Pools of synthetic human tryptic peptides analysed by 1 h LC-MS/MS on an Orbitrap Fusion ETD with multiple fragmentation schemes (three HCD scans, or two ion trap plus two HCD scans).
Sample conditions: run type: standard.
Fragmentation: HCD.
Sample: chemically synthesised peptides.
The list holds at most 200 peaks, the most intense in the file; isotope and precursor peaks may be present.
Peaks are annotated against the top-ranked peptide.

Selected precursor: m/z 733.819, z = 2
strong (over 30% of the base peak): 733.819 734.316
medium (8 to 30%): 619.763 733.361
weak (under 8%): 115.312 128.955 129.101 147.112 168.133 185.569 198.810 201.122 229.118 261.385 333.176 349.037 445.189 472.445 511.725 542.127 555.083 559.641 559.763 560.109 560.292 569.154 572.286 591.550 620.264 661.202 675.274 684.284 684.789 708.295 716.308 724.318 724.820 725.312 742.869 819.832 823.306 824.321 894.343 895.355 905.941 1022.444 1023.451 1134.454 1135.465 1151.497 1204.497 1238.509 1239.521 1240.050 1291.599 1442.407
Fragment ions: y1 147.112, y3 333.176, y6 708.295, y7 823.306, y8 894.343, y9 1022.444, y9^2 511.725, y10 1151.497, y11 1238.509, y11^2 619.763, y12^2 684.284, b2 229.118, b4 445.189, b10 1134.454, y1-H2O 129.101, y12-H2O^2 675.274, a2 201.122, parent-H2O^2 724.820, parent-NH3^2 725.312, parent^2 733.819, y11^2+i 620.264, y12^2+i 684.789, parent^2+i 734.316, y9+i 1023.451, b10+i 1135.465, y11+i 1239.521
Assignment: VESEKADMEDGEK, probability 0.99
Mods: none | Chemical formula: C58H95N15O27S | Monoisotopic mass: 1465.6243 Da | Explained intensity: 82% | Measured neutral mass: 1465.623 Da